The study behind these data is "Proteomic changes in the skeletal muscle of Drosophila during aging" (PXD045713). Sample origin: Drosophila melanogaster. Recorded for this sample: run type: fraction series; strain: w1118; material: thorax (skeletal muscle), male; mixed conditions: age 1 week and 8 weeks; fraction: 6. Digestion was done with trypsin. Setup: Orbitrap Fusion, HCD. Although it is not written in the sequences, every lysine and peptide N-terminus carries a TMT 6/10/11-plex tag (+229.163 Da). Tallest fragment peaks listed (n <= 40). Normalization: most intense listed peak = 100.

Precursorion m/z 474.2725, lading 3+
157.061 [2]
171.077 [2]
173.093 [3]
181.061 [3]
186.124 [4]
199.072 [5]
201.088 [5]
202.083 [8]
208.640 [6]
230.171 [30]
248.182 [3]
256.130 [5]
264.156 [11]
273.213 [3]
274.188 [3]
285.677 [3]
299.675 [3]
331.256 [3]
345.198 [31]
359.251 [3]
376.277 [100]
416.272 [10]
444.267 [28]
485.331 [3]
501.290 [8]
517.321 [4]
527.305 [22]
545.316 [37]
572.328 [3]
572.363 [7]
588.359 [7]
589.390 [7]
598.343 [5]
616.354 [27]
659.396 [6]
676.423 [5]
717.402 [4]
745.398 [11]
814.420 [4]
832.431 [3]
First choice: DVTAESNVK, probability 0.99
Modifications: only the fixed ones; Formula: C55[13C]8H107N13[15N]2O21; Theoretical neutral mass: 1419.7975 Da; Error: -1.3 ppm; Bonds covered: 7 of 8; Source protein: Protein Obscurin (Obsc, A8DYP0); Taxon: Drosophila melanogaster; Precursor neutral mass: 1419.796 Da; Order not fixed by the main ion series: N7-V8
Annotated peaks:
m/z 376.277: y1
m/z 589.390: y3
m/z 676.423: y4
m/z 345.198: b1
m/z 444.267: b2
m/z 545.316: b3
m/z 616.354: b4
m/z 745.398: b5
m/z 832.431: b6
m/z 359.251: y1-NH3
m/z 572.363: y3-NH3
m/z 659.396: y4-NH3
m/z 527.305: b3-H2O
m/z 598.343: b4-H2O
m/z 814.420: b6-H2O
m/z 416.272: a2
m/z 517.321: a3
m/z 588.359: a4
m/z 717.402: a5
m/z 173.093: internal TA
m/z 201.088: internal AE
m/z 202.083: internal SN
m/z 230.171: cleaved tag